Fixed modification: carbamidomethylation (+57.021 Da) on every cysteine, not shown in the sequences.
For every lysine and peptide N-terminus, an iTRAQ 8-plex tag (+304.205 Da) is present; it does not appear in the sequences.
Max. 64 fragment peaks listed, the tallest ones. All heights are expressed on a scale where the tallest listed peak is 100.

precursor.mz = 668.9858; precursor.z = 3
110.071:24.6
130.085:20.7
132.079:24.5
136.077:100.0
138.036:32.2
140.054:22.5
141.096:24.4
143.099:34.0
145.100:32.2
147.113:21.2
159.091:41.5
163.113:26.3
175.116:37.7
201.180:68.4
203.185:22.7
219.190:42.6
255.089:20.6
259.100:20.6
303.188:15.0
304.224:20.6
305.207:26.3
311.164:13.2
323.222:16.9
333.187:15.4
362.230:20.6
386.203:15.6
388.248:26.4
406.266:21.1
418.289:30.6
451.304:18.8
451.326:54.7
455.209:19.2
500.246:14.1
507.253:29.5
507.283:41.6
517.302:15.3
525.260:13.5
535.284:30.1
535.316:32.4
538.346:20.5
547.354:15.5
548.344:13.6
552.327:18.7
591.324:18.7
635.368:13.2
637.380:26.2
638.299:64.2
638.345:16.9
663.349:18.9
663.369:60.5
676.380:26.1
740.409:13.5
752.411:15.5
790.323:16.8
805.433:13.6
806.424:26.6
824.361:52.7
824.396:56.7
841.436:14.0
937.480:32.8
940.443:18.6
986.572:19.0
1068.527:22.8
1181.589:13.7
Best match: TEQYNQLWMGFQR [firm]
Modifications: only the fixed ones
Mass error: -23.7 ppm
Matched intensity: 34%
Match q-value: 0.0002
Observed mass: 2003.936 Da
Residues whose order the peaks leave open: Y4-N5, G10-F11
Peaks accounted for:
110.071:24.6 <?>
130.085:20.7 <?>
132.079:24.5 <?>
136.077:100.0 <imm(Y)>
138.036:32.2 <?>
140.054:22.5 <?>
141.096:24.4 <?>
143.099:34.0 <?>
145.100:32.2 <?>
147.113:21.2 <?>
159.091:41.5 <imm(W)>
163.113:26.3 <?>
175.116:37.7 <y1>
201.180:68.4 <?>
203.185:22.7 <?>
219.190:42.6 <?>
255.089:20.6 <?>
259.100:20.6 <?>
303.188:15.0 <y2>
304.224:20.6 <?>
305.207:26.3 <?>
311.164:13.2 <?>
323.222:16.9 <?>
333.187:15.4 <?>
362.230:20.6 <?>
386.203:15.6 <?>
388.248:26.4 <?>
406.266:21.1 <b1>
418.289:30.6 <?>
451.304:18.8 <?>
451.326:54.7 <?>
455.209:19.2 <?>
500.246:14.1 <?>
507.253:29.5 <y4>
507.283:41.6 <?>
517.302:15.3 <b2-H2O>
525.260:13.5 <?>
535.284:30.1 <?>
535.316:32.4 <b2>
538.346:20.5 <?>
547.354:15.5 <?>
548.344:13.6 <?>
552.327:18.7 <?>
591.324:18.7 <?>
635.368:13.2 <a3>
637.380:26.2 <?>
638.299:64.2 <y5>
638.345:16.9 <?>
663.349:18.9 <parent-NH3^3>
663.369:60.5 <b3>
676.380:26.1 <?>
740.409:13.5 <?>
752.411:15.5 <?>
790.323:16.8 <?>
805.433:13.6 <?>
806.424:26.6 <?>
824.361:52.7 <?>
824.396:56.7 <y6>
841.436:14.0 <?>
937.480:32.8 <y7>
940.443:18.6 <b5>
986.572:19.0 <?>
1068.527:22.8 <b6>
1181.589:13.7 <b7>

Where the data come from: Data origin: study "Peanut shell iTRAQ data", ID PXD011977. The origin of the sample is Arachis hypogaea. Sample conditions: run type: fraction series; material: shell; extract: high-pH reversed-phase peptide fraction; itraq channels: mixed treatment conditions. enzyme=trypsin. The experiment used TripleTOF 5600 as its mass spectrometer.